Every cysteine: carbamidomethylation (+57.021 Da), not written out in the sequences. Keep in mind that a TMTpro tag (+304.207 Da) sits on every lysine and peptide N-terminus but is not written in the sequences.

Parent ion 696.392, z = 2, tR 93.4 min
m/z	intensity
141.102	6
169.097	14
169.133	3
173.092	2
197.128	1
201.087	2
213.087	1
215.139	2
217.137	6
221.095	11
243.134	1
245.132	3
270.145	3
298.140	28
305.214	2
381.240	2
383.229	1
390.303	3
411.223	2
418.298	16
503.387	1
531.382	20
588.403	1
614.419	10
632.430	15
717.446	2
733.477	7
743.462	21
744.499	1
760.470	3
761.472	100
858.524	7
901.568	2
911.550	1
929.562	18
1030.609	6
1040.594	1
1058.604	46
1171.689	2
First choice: LITEPAEIMA, 99%
Mods: only the fixed ones
Formula: C56[13C]7H107N11[15N]2O19S
Calculated monoisotopic mass: 1390.7702 Da
Matched intensity: 95%
Protein: Adenylyl cyclase-associated protein 2 (Cap2, P52481)
Protein's organism: Rattus norvegicus
Interpreted peaks: internal PA-CO = 141.10 | internal PA = 169.10 | internal AE-CO = 173.09 | internal IT-H2O = 197.13 | internal AE = 201.09 | internal IT = 215.14 | internal IM-CO = 217.14 | y_2 = 221.10 | internal EI = 243.13 | internal IM = 245.13 | internal EPA = 298.14 | cleaved tag = 305.21 | a_1 = 390.30 | internal PAEI = 411.22 | b_1 = 418.30 | a_2 = 503.39 | b_2 = 531.38 | b_3-H2O = 614.42 | b_3 = 632.43 | a_4 = 733.48 | b_4-H2O = 743.46 | b_4 = 761.47 | b_5 = 858.52 | a_6 = 901.57 | b_6-H2O = 911.55 | b_6 = 929.56 | a_7 = 1030.61 | b_7-H2O = 1040.59 | b_7 = 1058.60 | b_8 = 1171.69

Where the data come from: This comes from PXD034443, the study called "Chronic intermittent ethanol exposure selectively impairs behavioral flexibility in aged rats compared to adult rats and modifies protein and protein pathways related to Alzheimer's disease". Organism of origin: Rattus norvegicus. The sample: material: hippocampus; time: young adult (8 weeks old at start); tmt mix: ethanol gavage and water gavage rats; fraction: 22. Digest: trypsin. MS/MS acquired on Q Exactive HF.